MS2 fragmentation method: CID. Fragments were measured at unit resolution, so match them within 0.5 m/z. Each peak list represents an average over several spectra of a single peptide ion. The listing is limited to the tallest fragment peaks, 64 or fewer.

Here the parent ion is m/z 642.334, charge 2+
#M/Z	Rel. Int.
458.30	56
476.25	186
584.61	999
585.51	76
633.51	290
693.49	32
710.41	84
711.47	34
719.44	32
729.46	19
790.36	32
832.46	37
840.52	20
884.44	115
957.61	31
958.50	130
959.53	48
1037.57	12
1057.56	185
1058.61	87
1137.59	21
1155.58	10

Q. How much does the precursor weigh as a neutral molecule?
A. The neutral mass is 1282.653 Da, from (m/z − 1.00728) × 2.

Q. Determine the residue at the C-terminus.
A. K (lysine).

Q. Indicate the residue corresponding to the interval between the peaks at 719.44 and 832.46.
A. Gap: 113.02 | Match: leucine or isoleucine (L/I) | Residue mass: 113.08

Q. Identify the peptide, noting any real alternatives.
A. KVGS[Phospho]LKDEVTK (99%)

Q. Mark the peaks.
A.
458.30 → y4-H2O
476.25 → y4
633.51 → parent-H2O++
693.49 → b6
710.41 → b7-H3PO4
711.47 → b7-H3PO4 M+1
719.44 → y6
790.36 → b7-H2O
832.46 → y7
958.50 → y9-H3PO4
959.53 → y9-H3PO4 M+1
1057.56 → y10-H3PO4
1058.61 → y10-H3PO4 M+1
1155.58 → y10

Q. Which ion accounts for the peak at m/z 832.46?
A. Assignment for m/z 832.46: y7, i.e. the last 7 residues (LKDEVTK), charge 1+.

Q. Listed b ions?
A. b6.

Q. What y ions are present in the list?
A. y4, y6, y7 and y10.